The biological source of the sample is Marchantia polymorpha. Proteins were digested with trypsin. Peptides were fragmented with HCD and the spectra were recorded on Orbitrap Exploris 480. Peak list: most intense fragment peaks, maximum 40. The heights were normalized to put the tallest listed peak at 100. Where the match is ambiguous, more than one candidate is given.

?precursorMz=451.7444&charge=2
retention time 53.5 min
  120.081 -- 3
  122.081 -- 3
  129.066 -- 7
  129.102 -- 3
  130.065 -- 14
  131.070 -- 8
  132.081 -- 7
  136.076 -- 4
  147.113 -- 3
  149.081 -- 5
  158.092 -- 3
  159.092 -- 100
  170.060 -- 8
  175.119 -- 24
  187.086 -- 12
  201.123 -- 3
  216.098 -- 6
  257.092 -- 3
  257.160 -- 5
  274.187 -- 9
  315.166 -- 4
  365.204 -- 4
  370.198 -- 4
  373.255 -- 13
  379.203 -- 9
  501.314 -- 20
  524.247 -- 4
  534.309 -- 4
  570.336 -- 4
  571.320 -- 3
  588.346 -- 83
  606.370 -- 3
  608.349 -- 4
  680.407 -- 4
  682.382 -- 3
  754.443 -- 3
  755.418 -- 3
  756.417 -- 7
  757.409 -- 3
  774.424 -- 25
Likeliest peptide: GAWSQVVR [secure, 99%]
Modifications: none
Share of listed intensity explained: 74%
Protein: HTH La-type RNA-binding domain-containing protein (AXG93_3932s1120, A0A176VHF9)
Measured neutral mass: 901.474 Da
Residues whose order the peaks leave open: G1-A2
What each peak is: imm(W) (159.092), y5+ (588.346), y6+ (774.424), y1+ (175.119), y4+ (501.314), y3+ (373.255), y6-NH3++ (379.203), y2+ (274.187), b2+ (129.066), y6-H2O+ (756.417), SQ internal (216.098), y2-NH3+ (257.160), y5-H2O+ (570.336), SQV internal (315.166), y1-NH3+ (158.092), y5-NH3+ (571.320)